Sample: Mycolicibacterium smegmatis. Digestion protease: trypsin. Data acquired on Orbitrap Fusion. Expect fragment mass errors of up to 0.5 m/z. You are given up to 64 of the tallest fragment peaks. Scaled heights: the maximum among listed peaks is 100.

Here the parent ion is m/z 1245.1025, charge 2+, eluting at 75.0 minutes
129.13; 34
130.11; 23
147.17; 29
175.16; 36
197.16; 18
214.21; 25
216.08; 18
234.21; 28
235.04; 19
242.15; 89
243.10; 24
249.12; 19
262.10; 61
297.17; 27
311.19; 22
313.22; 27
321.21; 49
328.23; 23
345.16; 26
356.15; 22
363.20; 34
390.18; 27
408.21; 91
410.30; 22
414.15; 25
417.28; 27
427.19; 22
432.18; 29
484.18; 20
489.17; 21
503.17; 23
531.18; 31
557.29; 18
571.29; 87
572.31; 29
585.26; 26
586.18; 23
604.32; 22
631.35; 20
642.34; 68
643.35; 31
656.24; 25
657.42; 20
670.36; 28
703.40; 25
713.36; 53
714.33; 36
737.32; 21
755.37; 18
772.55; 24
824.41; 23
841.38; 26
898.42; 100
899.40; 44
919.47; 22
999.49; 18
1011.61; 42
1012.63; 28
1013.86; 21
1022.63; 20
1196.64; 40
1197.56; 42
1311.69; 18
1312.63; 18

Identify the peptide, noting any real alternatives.
GAIVNM[+15.9949]TSVAAFDGQIGQAAYSSSK - 0.99

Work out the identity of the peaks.
129.13: b2
147.17: y1
214.21: a3
216.08: y2-H2O
234.21: y2
242.15: b3
313.22: a4
321.21: y3
390.18: y4-H2O
408.21: y4
571.29: y5
572.31: y5+i
585.26: b6-NH3
642.34: y6
643.35: y6+i
703.40: b7
713.36: y7
824.41: y8-NH3
841.38: y8
898.42: y9
899.40: y9+i
1011.61: y10
1012.63: y10+i
1196.64: y12
1311.69: y13

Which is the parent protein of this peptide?
3-hydroxyacyl-CoA dehydrogenase (MSMEG_0216, A0QNZ3), residues 148 to 172 (other genes whose proteins hold it: 1).